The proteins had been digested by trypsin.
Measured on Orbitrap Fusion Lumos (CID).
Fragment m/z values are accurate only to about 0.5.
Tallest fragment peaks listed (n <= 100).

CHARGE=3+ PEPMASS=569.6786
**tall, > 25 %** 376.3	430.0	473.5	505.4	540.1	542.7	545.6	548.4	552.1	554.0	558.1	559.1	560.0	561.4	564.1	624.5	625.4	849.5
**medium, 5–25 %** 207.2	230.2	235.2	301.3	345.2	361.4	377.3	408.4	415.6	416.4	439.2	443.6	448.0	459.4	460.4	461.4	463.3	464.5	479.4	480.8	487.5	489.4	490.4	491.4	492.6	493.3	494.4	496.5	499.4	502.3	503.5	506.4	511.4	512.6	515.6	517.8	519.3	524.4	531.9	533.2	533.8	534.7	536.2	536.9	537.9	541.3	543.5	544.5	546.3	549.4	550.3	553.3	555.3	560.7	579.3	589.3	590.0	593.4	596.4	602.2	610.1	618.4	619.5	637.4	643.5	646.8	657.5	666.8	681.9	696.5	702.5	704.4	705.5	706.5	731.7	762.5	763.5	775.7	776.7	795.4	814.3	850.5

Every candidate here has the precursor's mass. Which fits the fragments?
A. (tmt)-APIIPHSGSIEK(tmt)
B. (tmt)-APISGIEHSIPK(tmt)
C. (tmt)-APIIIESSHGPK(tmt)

Select A ((tmt)-APIIPHSGSIEK(tmt)). The matched b and y ions number 17 for A, 9 for B and 10 for C.

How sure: 0.99
Peak assignments:
y1: 376.3
y2: 505.4
y3: 618.4
y4: 705.5
y5: 762.5
y6: 849.5
y8 2+: 542.7
b1: 301.3
b3: 511.4
b4: 624.5
b6 2+: 430.0
b7 2+: 473.5
b9 2+: 545.6
precursor-H2O 3+: 564.1
y1 13C: 377.3
y2 13C: 506.4